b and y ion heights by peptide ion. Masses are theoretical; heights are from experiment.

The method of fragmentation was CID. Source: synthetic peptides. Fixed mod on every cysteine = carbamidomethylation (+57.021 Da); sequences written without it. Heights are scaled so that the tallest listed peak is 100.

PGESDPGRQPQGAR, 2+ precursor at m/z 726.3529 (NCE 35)
```
- 246.156 / 1% = y2
- 284.124 / 1% = b3
- 303.178 / 1% = y3
- 371.156 / 1% = b4
- 398.683 / 1% = b8++
- 406.728 / 1% = y7++
- 431.236 / 1% = y4
- 435.239 / 1% = y8++
- 462.712 / 1% = b9++
- 483.765 / 100% = y9++
- 486.183 / 10% = b5
- 511.239 / 1% = b10++
- 528.289 / 3% = y5
- 541.279 / 1% = y10++
- 583.236 / 1% = b6
- 584.794 / 3% = y11++
- 603.779 / 1% = b12++
- 639.297 / 1% = b13++
- 640.257 / 1% = b7
- 649.316 / 1% = y12++
- 656.347 / 2% = y6
- 677.827 / 1% = y13++
- 796.358 / 1% = b8
- 812.449 / 1% = y7
- 924.417 / 1% = b9
- 966.523 / 13% = y9
- 1021.470 / 1% = b10
- 1081.550 / 1% = y10
- 1149.528 / 1% = b11
- 1206.550 / 1% = b12
- 1277.587 / 1% = b13
- 1297.624 / 1% = y12
```

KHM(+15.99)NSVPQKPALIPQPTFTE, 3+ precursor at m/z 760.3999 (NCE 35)
```
- 249.108 / 4% = y2
- 266.161 / 1% = b2
- 357.174 / 1% = b6++
- 396.177 / 4% = y3
- 405.700 / 1% = b7++
- 413.197 / 1% = b3
- 469.729 / 2% = b8++
- 497.224 / 1% = y4
- 527.240 / 1% = b4
- 533.777 / 11% = b9++
- 582.303 / 1% = b10++
- 594.277 / 34% = y5
- 614.271 / 3% = b5
- 617.822 / 3% = b11++
- 674.364 / 26% = b12++
- 713.340 / 28% = b6
- 722.336 / 4% = y6
- 730.906 / 92% = b13++
- 783.930 / 21% = y14++
- 810.393 / 1% = b7
- 819.388 / 56% = y7
- 833.464 / 1% = y15++
- 843.461 / 100% = b15++
- 876.980 / 1% = y16++
- 932.472 / 10% = y8
- 938.451 / 4% = b8
- 942.512 / 26% = b17++
- 1007.519 / 3% = y18++
- 1016.046 / 77% = b18++
- 1045.556 / 2% = y9
- 1066.546 / 17% = b9
- 1066.570 / 17% = b19++
- 1076.049 / 8% = y19++
- 1116.594 / 1% = y10
- 1163.599 / 1% = b10
- 1213.646 / 7% = y11
- 1234.636 / 1% = b11
- 1341.741 / 1% = y12
- 1566.853 / 1% = y14
```

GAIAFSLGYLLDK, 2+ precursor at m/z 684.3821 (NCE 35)
```
- 242.150 / 9% = b3
- 262.140 / 13% = y2
- 313.187 / 14% = b4
- 375.224 / 21% = y3
- 460.255 / 18% = b5
- 488.308 / 26% = y4
- 528.292 / 1% = y9++
- 547.287 / 13% = b6
- 563.811 / 3% = y10++
- 620.353 / 11% = y11++
- 651.371 / 34% = y5
- 660.372 / 39% = b7
- 708.393 / 100% = y6
- 717.393 / 15% = b8
- 821.477 / 24% = y7
- 880.456 / 20% = b9
- 908.509 / 54% = y8
- 993.540 / 26% = b10
- 1055.577 / 54% = y9
- 1106.625 / 29% = b11
- 1126.614 / 28% = y10
- 1221.651 / 10% = b12
- 1239.698 / 1% = y11
```

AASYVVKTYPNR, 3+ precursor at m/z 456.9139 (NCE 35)
```
- 143.081 / 4% = b2
- 175.119 / 1% = y1
- 193.611 / 2% = y3++
- 230.114 / 2% = b3
- 275.143 / 1% = y4++
- 289.162 / 1% = y2
- 325.666 / 2% = y5++
- 360.208 / 2% = b7++
- 386.215 / 22% = y3
- 389.714 / 3% = y6++
- 393.177 / 2% = b4
- 410.732 / 2% = b8++
- 439.248 / 11% = y7++
- 488.782 / 24% = y8++
- 492.245 / 6% = b5
- 492.263 / 6% = b9++
- 549.278 / 2% = y4
- 570.314 / 16% = y9++
- 591.314 / 2% = b6
- 613.830 / 100% = y10++
- 649.349 / 7% = y11++
- 650.326 / 6% = y5
- 719.409 / 1% = b7
- 778.421 / 1% = y6
- 820.456 / 1% = b8
- 983.520 / 1% = b9
```

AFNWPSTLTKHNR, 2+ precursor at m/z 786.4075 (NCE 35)
```
- 289.162 / 3% = y2
- 333.156 / 12% = b3
- 426.221 / 16% = y3
- 435.251 / 1% = y7++
- 478.767 / 3% = y8++
- 519.235 / 9% = b4
- 527.294 / 16% = y9++
- 554.316 / 7% = y4
- 616.288 / 2% = b5
- 620.333 / 15% = y10++
- 642.330 / 2% = b11++
- 655.363 / 17% = y5
- 677.355 / 14% = y11++
- 699.352 / 4% = b12++
- 703.320 / 3% = b6
- 768.448 / 73% = y6
- 804.367 / 2% = b7
- 869.495 / 4% = y7
- 917.452 / 3% = b8
- 956.527 / 11% = y8
- 1018.499 / 3% = b9
- 1053.580 / 100% = y9
- 1146.594 / 2% = b10
- 1239.659 / 5% = y10
- 1283.653 / 2% = b11
- 1353.702 / 1% = y11
- 1397.696 / 6% = b12
```

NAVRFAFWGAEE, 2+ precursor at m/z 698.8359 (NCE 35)
```
- 277.103 / 12% = y2
- 285.156 / 4% = b3
- 330.185 / 1% = b6++
- 348.140 / 3% = y3
- 405.162 / 23% = y4
- 441.257 / 11% = b4
- 496.759 / 3% = b8++
- 525.269 / 9% = b9++
- 560.788 / 28% = b10++
- 588.325 / 6% = b5
- 591.241 / 71% = y5
- 606.296 / 5% = y10++
- 625.309 / 100% = b11++
- 641.814 / 3% = y11++
- 659.362 / 59% = b6
- 738.309 / 38% = y6
- 806.431 / 79% = b7
- 809.346 / 7% = y7
- 956.415 / 12% = y8
- 992.510 / 86% = b8
- 1049.532 / 16% = b9
- 1112.516 / 14% = y9
- 1120.569 / 45% = b10
- 1211.584 / 7% = y10
- 1249.611 / 8% = b11
```

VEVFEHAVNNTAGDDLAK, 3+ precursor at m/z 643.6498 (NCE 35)
```
- 218.150 / 1% = y2
- 229.118 / 19% = b2
- 281.148 / 1% = y5++
- 309.658 / 1% = y6++
- 328.187 / 6% = b3
- 331.234 / 3% = y3
- 345.177 / 1% = y7++
- 371.182 / 1% = b6++
- 395.701 / 2% = y8++
- 406.701 / 3% = b7++
- 446.261 / 3% = y4
- 452.722 / 2% = y9++
- 456.235 / 8% = b8++
- 475.255 / 1% = b4
- 509.744 / 11% = y10++
- 513.256 / 10% = b9++
- 559.278 / 3% = y11++
- 561.288 / 1% = y5
- 570.278 / 19% = b10++
- 604.298 / 6% = b5
- 618.309 / 77% = y6
- 620.801 / 100% = b11++
- 663.326 / 2% = y13++
- 684.831 / 2% = b13++
- 689.346 / 90% = y7
- 741.357 / 3% = b6
- 742.344 / 2% = b14++
- 790.394 / 18% = y8
- 799.858 / 2% = b15++
- 812.394 / 9% = b7
- 904.437 / 7% = y9
- 911.462 / 31% = b8
- 1018.480 / 9% = y10
- 1025.505 / 8% = b9
- 1117.548 / 1% = y11
- 1139.548 / 5% = b10
- 1188.585 / 1% = y12
- 1240.596 / 1% = b11
- 1325.644 / 1% = y13
- 1368.654 / 1% = b13
- 1483.681 / 1% = b14
```

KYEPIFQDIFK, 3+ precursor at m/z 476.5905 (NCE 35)
```
- 147.113 / 2% = y1
- 204.136 / 1% = y3++
- 211.108 / 1% = b3++
- 259.634 / 2% = b4++
- 292.166 / 1% = b2
- 294.181 / 5% = y2
- 316.176 / 30% = b5++
- 325.679 / 10% = y5++
- 389.710 / 21% = b6++
- 399.213 / 100% = y6++
- 407.265 / 3% = y3
- 421.208 / 10% = b3
- 453.740 / 11% = b7++
- 455.755 / 4% = y7++
- 504.282 / 10% = y8++
- 511.253 / 5% = b8++
- 518.261 / 40% = b4
- 522.292 / 15% = y4
- 567.795 / 5% = b9++
- 631.345 / 67% = b5
- 641.329 / 14% = b10++
- 650.335 / 37% = y10++
- 650.351 / 37% = y5
- 778.413 / 7% = b6
- 797.419 / 68% = y6
- 906.472 / 1% = b7
- 910.503 / 1% = y7
- 1007.556 / 1% = y8
- 1021.499 / 1% = b8
- 1134.583 / 1% = b9
```

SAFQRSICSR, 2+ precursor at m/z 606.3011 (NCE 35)
```
- 175.119 / 13% = y1
- 262.151 / 23% = y2
- 295.656 / 2% = b5++
- 306.145 / 11% = b3
- 339.172 / 3% = b6++
- 389.703 / 13% = y6++
- 395.714 / 4% = b7++
- 422.182 / 34% = y3
- 434.203 / 9% = b4
- 453.732 / 11% = y7++
- 519.245 / 16% = b9++
- 527.267 / 21% = y8++
- 535.266 / 32% = y4
- 590.305 / 59% = b5
- 622.298 / 100% = y5
- 677.337 / 17% = b6
- 778.399 / 5% = y6
- 790.421 / 44% = b7
- 906.457 / 5% = y7
- 950.451 / 29% = b8
- 1037.483 / 43% = b9
- 1053.526 / 1% = y8
- 1124.563 / 1% = y9
```

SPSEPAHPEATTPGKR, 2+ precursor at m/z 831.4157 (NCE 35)
```
- 401.167 / 2% = b4
- 430.235 / 1% = y8++
- 457.288 / 5% = y4
- 498.219 / 1% = b5
- 558.336 / 2% = y5
- 569.257 / 1% = b6
- 631.336 / 28% = y12++
- 651.802 / 1% = b13++
- 659.383 / 3% = y6
- 706.315 / 21% = b7
- 730.421 / 10% = y7
- 739.373 / 26% = y14++
- 744.360 / 1% = b15++
- 787.900 / 11% = y15++
- 859.463 / 3% = y8
- 932.411 / 6% = b9
- 956.516 / 100% = y9
- 1093.575 / 14% = y10
- 1164.612 / 2% = y11
- 1205.543 / 2% = b12
- 1261.665 / 19% = y12
- 1390.707 / 1% = y13
- 1477.739 / 2% = y14
- 1487.713 / 8% = b15
```

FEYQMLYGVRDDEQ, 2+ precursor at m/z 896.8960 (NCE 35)
```
- 276.119 / 1% = y2
- 277.118 / 5% = b2
- 391.146 / 2% = y3
- 440.182 / 8% = b3
- 491.217 / 2% = y8++
- 506.173 / 4% = y4
- 568.240 / 6% = b4
- 613.280 / 2% = y10++
- 644.313 / 8% = b10++
- 662.274 / 100% = y5
- 677.309 / 1% = y11++
- 699.281 / 15% = b5
- 701.827 / 3% = b11++
- 758.840 / 31% = y12++
- 761.342 / 21% = y6
- 812.365 / 34% = b6
- 818.364 / 97% = y7
- 823.362 / 85% = y13++
- 823.861 / 85% = b13++
- 975.428 / 42% = b7
- 981.427 / 73% = y8
- 1032.450 / 11% = b8
- 1094.511 / 31% = y9
- 1131.518 / 60% = b9
- 1225.552 / 24% = y10
- 1287.619 / 17% = b10
- 1353.610 / 7% = y11
- 1402.646 / 5% = b11
- 1516.674 / 7% = y12
- 1517.673 / 14% = b12
- 1645.716 / 1% = y13
- 1646.716 / 23% = b13
```

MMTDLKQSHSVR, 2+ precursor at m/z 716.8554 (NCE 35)
```
- 263.088 / 11% = b2
- 274.187 / 6% = y2
- 357.188 / 1% = y6++
- 361.219 / 20% = y3
- 364.136 / 4% = b3
- 421.236 / 6% = y7++
- 424.704 / 1% = b7++
- 477.778 / 41% = y8++
- 479.163 / 24% = b4
- 498.278 / 29% = y4
- 535.291 / 15% = y9++
- 536.749 / 1% = b9++
- 580.265 / 3% = b10++
- 585.310 / 100% = y5
- 585.815 / 100% = y10++
- 592.247 / 17% = b5
- 629.800 / 6% = b11++
- 651.335 / 22% = y11++
- 713.369 / 1% = y6
- 720.342 / 2% = b6
- 841.464 / 77% = y7
- 848.400 / 24% = b7
- 935.432 / 7% = b8
- 954.548 / 50% = y8
- 1069.575 / 16% = y9
- 1072.491 / 16% = b9
- 1159.523 / 9% = b10
- 1170.623 / 20% = y10
- 1258.592 / 15% = b11
- 1301.663 / 2% = y11
```

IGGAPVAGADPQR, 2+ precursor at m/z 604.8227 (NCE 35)
```
- 171.113 / 1% = b2
- 175.119 / 1% = y1
- 228.134 / 5% = b3
- 299.171 / 13% = b4
- 303.178 / 1% = y2
- 322.162 / 1% = y6++
- 396.224 / 3% = b5
- 400.230 / 45% = y3
- 407.214 / 1% = y8++
- 455.741 / 67% = y9++
- 491.259 / 4% = y10++
- 495.293 / 12% = b6
- 515.257 / 10% = y4
- 519.770 / 3% = y11++
- 548.281 / 5% = y12++
- 566.330 / 18% = b7
- 586.294 / 5% = y5
- 623.351 / 2% = b8
- 643.316 / 37% = y6
- 694.388 / 8% = b9
- 714.353 / 37% = y7
- 809.415 / 32% = b10
- 813.421 / 6% = y8
- 906.468 / 1% = b11
- 910.474 / 100% = y9
- 981.511 / 1% = y10
- 1034.526 / 2% = b12
- 1038.533 / 2% = y11
- 1095.554 / 2% = y12
```